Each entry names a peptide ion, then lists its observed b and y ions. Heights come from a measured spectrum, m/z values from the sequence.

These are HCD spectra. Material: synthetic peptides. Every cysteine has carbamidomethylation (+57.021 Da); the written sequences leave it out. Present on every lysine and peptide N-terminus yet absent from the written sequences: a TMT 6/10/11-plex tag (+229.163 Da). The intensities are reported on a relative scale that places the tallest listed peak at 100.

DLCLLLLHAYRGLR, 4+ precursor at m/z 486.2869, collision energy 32
- m=175.119 h=8 <y1>
- m=291.500 h=5 <y7^3>
- m=329.195 h=3 <y8^3>
- m=332.698 h=1 <y5^2>
- m=345.197 h=9 <b1>
- m=366.889 h=4 <y9^3>
- m=368.217 h=5 <y6^2>
- m=404.584 h=3 <y10^3>
- m=436.746 h=33 <y7^2>
- m=458.281 h=25 <b2>
- m=493.288 h=55 <y8^2>
- m=549.830 h=100 <y9^2>
- m=606.372 h=57 <y10^2>
- m=618.312 h=60 <b3>
- m=662.914 h=16 <y11^2>
- m=731.396 h=44 <b4>
- m=735.426 h=3 <y6>
- m=844.480 h=15 <b5>
- m=957.564 h=4 <b6>

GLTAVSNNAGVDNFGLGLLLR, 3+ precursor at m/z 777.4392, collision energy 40
- m=175.119 h=32 <y1>
- m=287.192 h=11 <b1>
- m=288.203 h=9 <y2>
- m=400.276 h=14 <b2>
- m=401.287 h=15 <y3>
- m=501.323 h=34 <b3>
- m=571.393 h=27 <y5>
- m=572.361 h=100 <b4>
- m=671.429 h=71 <b5>
- m=684.477 h=7 <y6>
- m=741.498 h=29 <y7>
- m=758.461 h=18 <b6>
- m=872.504 h=16 <b7>
- m=888.567 h=15 <y8>
- m=986.547 h=18 <b8>
- m=1002.609 h=25 <y9>
- m=1057.584 h=9 <b9>
- m=1117.636 h=35 <y10>
- m=1216.705 h=7 <y11>
- m=1273.726 h=29 <y12>

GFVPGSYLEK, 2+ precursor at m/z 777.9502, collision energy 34
- m=287.192 h=12 <b1>
- m=376.276 h=30 <y1>
- m=434.260 h=67 <b2>
- m=511.790 h=5 <y7^2>
- m=533.328 h=100 <b3>
- m=561.324 h=2 <y8^2>
- m=618.402 h=9 <y3>
- m=630.381 h=1 <b4>
- m=687.403 h=3 <b5>
- m=774.435 h=7 <b6>
- m=781.466 h=7 <y4>
- m=868.498 h=6 <y5>
- m=925.519 h=7 <y6>
- m=937.498 h=6 <b7>
- m=1022.572 h=99 <y7>
- m=1050.582 h=5 <b8>
- m=1121.640 h=8 <y8>
- m=1179.625 h=8 <b9>
- m=1268.709 h=3 <y9>